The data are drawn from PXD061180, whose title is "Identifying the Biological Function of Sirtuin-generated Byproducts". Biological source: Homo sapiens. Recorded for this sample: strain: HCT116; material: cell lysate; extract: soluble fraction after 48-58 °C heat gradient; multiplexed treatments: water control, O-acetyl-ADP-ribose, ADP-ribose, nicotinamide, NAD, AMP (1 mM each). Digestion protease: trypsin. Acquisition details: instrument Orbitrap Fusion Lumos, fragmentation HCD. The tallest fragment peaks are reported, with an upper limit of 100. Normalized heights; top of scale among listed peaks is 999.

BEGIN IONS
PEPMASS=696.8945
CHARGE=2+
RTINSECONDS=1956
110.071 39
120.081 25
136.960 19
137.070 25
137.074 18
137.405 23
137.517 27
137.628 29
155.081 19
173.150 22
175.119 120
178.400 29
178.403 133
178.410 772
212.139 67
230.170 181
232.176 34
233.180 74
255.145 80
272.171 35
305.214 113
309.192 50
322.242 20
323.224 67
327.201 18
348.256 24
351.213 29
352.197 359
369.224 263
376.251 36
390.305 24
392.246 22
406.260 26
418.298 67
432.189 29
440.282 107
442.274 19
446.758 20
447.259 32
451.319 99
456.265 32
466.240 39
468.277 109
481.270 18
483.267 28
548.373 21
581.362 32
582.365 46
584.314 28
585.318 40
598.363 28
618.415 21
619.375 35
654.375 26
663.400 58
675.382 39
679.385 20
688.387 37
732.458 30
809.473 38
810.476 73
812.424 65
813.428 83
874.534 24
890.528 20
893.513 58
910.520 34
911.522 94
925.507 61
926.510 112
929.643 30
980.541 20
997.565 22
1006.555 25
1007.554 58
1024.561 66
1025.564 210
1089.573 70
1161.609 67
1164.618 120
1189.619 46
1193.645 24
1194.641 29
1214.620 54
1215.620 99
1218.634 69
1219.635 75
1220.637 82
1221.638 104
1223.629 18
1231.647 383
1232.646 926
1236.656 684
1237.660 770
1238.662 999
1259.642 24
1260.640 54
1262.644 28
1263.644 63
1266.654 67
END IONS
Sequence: (+304.21)-YLDITNPPR
ID confidence: 99%
Other candidates: none
Calculated mass: 1391.7734 Da
Error: +0.8 ppm
Explained intensity: 17%
Cleavages seen: 7 of 8
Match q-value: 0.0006
Organism: Homo sapiens
Neutral mass: 1391.774 Da
Peptide ends: one end was not made by the enzyme
Matched peaks: 175.119 y1 | 272.171 y2 | 369.224 y3 | 483.267 y4 | 584.314 y5 | 812.424 y7 | 925.507 y8 | 468.277 b1 | 581.362 b2 | 809.473 b4 | 910.520 b5 | 1024.561 b6 | 255.145 y2-NH3 | 351.213 y3-H2O | 352.197 y3-NH3 | 466.240 y4-NH3 | 679.385 y6-H2O | 1006.555 b6-H2O | 440.282 a1 | 305.214 intact tag